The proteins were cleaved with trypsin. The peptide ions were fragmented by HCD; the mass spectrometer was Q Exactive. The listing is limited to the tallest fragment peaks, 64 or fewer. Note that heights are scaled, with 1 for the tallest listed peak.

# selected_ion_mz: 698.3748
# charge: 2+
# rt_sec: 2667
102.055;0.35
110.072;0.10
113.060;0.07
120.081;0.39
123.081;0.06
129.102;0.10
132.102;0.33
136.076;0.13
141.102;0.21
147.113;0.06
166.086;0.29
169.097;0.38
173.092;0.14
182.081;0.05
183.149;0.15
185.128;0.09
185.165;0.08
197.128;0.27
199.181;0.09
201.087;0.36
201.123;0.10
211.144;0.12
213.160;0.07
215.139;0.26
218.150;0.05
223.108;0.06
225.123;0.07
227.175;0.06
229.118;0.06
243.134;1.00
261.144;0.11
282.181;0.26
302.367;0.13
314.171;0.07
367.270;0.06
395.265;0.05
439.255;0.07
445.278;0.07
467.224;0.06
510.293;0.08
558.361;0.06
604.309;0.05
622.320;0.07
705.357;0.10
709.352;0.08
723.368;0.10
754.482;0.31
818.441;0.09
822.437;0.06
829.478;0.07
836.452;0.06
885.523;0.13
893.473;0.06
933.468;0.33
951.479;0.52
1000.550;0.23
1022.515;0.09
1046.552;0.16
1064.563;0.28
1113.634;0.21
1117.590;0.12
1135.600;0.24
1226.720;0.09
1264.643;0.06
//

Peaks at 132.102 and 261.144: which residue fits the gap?
The residue mass of glutamate (E) is 129.043, which matches the gap of 129.042.

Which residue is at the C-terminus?
L/I, leucine or isoleucine.

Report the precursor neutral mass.
A neutral mass of 1394.735 Da follows from (m/z − 1.00728) × 2.

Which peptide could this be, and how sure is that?
EILEHTLDLAEL
Probability correct: 99%

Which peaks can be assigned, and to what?
102.06 a1 | 110.07 Imm-H | 132.10 y1 | 173.09 internal AE-CO | 185.13 internal LA | 199.18 internal IL-CO | 201.09 internal AE | 201.12 internal LD-CO | 215.14 a2 | 225.12 b2-H2O | 227.18 internal IL | 229.12 internal LD | 243.13 b2 | 261.14 y2 | 314.17 y3-H2O | 467.22 internal HTLD | 604.31 b5-H2O | 622.32 b5 | 705.36 b6-H2O | 723.37 b6 | 818.44 b7-H2O | 836.45 b7 | 893.47 y8-H2O | 933.47 b8-H2O | 951.48 b8 | 1022.52 y9-H2O | 1046.55 b9-H2O | 1064.56 b9 | 1117.59 b10-H2O | 1135.60 b10 | 1264.64 b11

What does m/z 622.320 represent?
m/z 622.320 represents b5, namely the first 5 residues (EILEH), charge 1+.

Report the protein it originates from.
HlyC/CorC family transporter (JBK99_15300, A0AAN5Q2W8), residues 205 to 216; it is shared, with other genes numbering 5.

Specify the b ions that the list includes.
b2, b5, b6, b7, b8, b9, b10 and b11.